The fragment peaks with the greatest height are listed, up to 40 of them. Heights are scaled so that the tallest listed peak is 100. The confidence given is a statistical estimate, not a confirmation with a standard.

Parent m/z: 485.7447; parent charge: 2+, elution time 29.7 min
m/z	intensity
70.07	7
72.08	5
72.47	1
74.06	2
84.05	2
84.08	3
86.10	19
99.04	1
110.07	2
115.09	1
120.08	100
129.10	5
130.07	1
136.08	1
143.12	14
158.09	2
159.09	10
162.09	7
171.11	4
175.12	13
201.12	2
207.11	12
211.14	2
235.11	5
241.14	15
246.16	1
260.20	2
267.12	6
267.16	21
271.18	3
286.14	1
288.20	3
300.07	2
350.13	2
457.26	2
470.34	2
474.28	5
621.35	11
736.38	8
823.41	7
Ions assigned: 86.10 immonium L/I, 120.08 immonium F, 158.09 y1-NH3, 159.09 immonium W, 175.12 y1, 207.11 a2, 235.11 b2, 271.18 y2-NH3, 288.20 y2, 350.13 b3, 457.26 y3-NH3, 474.28 y3, 621.35 y4, 736.38 y5, 823.41 y6
Suggested sequence: FSDFWLR [secure]
Modified residues: none; Error: +4.1 ppm; Explained intensity: 65%; Bonds covered: 6 of 6; Protein match: LPS-assembly protein LptD (NITMOv2_1443, A0A0K2GA99); Location: 589-595; Taxon: Nitrospira moscoviensis; Order taken from the database: none

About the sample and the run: The origin of the sample is Nitrospira moscoviensis. The sample: strain: M-1; genome: NZ_CP011801.1; material: cells; medium: NOB mineral salts medium with nitrite; setting: membrane bioreactor, steady state; extract: membrane protein fraction (DDM solubilised). The peptides result from digestion with trypsin. Measured on Q Exactive.